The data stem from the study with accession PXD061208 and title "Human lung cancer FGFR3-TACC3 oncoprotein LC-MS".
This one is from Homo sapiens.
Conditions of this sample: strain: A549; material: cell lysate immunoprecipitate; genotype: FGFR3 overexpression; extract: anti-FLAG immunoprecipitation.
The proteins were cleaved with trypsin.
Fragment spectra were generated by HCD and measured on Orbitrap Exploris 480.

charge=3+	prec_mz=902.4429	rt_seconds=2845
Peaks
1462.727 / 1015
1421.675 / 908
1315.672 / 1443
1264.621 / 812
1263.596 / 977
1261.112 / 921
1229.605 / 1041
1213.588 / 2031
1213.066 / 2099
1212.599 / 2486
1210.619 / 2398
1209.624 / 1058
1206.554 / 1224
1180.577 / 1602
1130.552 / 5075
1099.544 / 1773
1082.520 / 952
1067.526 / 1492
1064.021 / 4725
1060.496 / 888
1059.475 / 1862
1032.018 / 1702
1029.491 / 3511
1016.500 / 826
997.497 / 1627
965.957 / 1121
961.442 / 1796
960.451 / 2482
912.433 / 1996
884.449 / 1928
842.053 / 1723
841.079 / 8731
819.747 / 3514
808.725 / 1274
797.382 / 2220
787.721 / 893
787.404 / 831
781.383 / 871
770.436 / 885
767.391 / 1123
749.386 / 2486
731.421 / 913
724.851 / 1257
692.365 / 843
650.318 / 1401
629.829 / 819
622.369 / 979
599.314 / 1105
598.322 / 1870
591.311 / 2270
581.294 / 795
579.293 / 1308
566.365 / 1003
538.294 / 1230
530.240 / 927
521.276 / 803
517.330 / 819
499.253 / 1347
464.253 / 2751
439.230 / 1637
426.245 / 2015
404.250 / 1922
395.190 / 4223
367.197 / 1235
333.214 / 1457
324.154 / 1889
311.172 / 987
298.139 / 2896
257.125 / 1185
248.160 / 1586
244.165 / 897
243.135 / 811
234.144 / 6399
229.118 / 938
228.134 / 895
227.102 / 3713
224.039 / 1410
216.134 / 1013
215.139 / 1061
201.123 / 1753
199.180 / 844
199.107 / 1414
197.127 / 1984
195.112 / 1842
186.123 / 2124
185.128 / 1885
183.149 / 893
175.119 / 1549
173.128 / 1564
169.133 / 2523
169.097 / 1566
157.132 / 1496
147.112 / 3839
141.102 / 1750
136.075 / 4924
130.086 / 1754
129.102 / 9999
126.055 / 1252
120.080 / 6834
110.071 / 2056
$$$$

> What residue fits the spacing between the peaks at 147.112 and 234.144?
A difference of 87.032 is observed; it matches serine (S), residue mass 87.032.

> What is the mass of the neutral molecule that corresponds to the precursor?
2704.307 Da [(m/z − 1.00728) × 3].

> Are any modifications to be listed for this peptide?
Yes. Mods: oxidation on M12.

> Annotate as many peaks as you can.
147.11 = y1 +K, 234.14 = y2 +S, 333.21 = y3 +V, 464.25 = y4 +M, 650.32 = y6 +AD, 797.38 = y7 +F, 960.45 = y8 +Y, 1130.55 = y10 +GI, 629.83 = y11++ +K, 1315.67 = y12 +G, 1462.73 = y13 +F, 965.96 = y17++, 1099.54 = y20++ +APV, 1212.60 = y22++ +PE, 808.73 = y22+++, 1261.11 = y23++ +P, 841.08 = y23+++, 185.13 = b2 +IA, 1064.02 = b20++, 129.10 = y1-H2O, 130.09 = y1-NH3, 216.13 = y2-H2O, 1180.58 = y22-CH4SO++, 157.13 = a2, 298.14 = int. PEA, 324.15 = int. PPE, 395.19 = int. APPE, 591.31 = int. PPEAPV, 120.08 = imm(F), 136.08 = imm(Y)

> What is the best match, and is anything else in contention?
{"IAPPEAPVTGYM[Oxidation]FGKGIYFADMVSK": "high"}